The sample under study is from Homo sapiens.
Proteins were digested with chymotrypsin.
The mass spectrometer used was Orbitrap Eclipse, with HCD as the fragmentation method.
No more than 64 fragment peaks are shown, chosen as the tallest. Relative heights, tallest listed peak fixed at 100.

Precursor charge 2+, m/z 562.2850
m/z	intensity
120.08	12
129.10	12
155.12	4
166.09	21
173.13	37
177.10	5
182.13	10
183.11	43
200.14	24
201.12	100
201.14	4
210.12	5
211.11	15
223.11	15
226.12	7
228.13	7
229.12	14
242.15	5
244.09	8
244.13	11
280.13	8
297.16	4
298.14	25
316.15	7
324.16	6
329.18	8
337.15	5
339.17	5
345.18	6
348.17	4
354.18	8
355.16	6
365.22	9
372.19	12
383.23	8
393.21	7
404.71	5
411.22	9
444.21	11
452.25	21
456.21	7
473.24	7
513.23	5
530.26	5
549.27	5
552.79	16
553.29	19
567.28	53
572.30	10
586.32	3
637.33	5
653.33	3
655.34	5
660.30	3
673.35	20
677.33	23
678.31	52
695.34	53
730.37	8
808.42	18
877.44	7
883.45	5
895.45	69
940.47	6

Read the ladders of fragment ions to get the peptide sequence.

Neutral precursor mass: 1122.555 Da, from m/z 562.2850 at charge 2+.

y series (read from the C-terminus; start 19.018, water plus a proton):
y1 166.09: +147.07 = F
y2 223.11: +57.02 = G
y3 324.16: +101.05 = T
y4 452.25: +128.09 = K
y5 567.28: +115.03 = D
y6 695.34: +128.06 = Q
y7 808.42: +113.08 = L/I
y8 895.45: +87.03 = S
From the final y ion to the full peptide (MH+): 228.11 = maybe D + L/I, or E + V, or M + P; order not shown

b ions in order from the N-terminus, measured from a proton (1.007):
b2 229.12: +228.11 = maybe D + L/I, or E + V, or M + P; order not shown
b3 316.15: +87.03 = S

Together the steps give [228.11 Da]SLQDKTGF, with each open stretch written as its mass. L = Leu or Ile.

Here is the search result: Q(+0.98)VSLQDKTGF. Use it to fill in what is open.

228.11 Da is Q(+0.98)V, whose residues add up to 228.111.
The whole peptide comes to 1122.556 Da, against 1122.555 measured.

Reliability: confident, 99%
Assignments: 120.08 = Imm-F; 166.09 = y1; 201.12 = a2; 211.11 = b2-18; 223.11 = y2; 229.12 = b2; 242.15 = internal-LQ; 244.09 = internal-QD; 244.13 = internal-DK; 298.14 = b3-18; 316.15 = b3; 324.16 = y3; 329.18 = internal-SLQ; 339.17 = y6-18(2+); 345.18 = internal-DKT; 348.17 = y6(2+); 372.19 = internal-QDK; 404.71 = y7(2+); 411.22 = b4-18; 444.21 = internal-SLQD; 452.25 = y4; 473.24 = internal-QDKT; 549.27 = y5-18; 567.28 = y5; 677.33 = y6-18; 678.31 = y6-17; 695.34 = y6; 808.42 = y7; 877.44 = y8-18; 883.45 = b8-18; 895.45 = y8; 940.47 = b9-18